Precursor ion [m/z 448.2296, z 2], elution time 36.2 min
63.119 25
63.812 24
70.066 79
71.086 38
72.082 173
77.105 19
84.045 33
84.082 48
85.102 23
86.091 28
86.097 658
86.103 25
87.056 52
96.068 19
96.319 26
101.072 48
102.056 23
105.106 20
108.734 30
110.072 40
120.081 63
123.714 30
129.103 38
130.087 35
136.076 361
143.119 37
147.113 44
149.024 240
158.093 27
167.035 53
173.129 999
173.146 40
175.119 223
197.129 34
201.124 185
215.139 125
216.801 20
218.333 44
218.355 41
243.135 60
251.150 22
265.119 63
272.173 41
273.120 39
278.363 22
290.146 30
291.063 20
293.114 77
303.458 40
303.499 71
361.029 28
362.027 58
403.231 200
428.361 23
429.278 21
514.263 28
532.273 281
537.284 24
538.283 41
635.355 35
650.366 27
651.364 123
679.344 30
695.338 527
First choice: SLYEIDR
Conf.: 99%
Mods: none
Formula: C39H62N10O14
Share of listed intensity explained: 66%
Source protein: Karst, isoform E (kst, A8JNJ6)
Location: 2837-2843
Order not fixed by the main ion series: S1-L2
Annotated peaks: 175.119 y1, 290.146 y2, 403.231 y3, 532.273 y4, 695.338 y5, 201.124 b2, 158.093 y1-NH3, 273.120 y2-NH3, 514.263 y4-H2O, 173.129 a2, 215.139 int EI-CO, 243.135 int EI, 265.119 int YE-CO, 293.114 int YE, 84.045 E-H2O immonium, 86.097 L/I immonium, 102.056 E immonium, 136.076 Y immonium

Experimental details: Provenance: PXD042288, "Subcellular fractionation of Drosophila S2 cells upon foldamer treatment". Origin (species): Drosophila melanogaster. Conditions of this sample: material: cultured cells; medium: Schneider's Drosophila medium; time: 48 h. The protein sample was treated with trypsin for digestion. Instrument and fragmentation method: Q Exactive HF, HCD.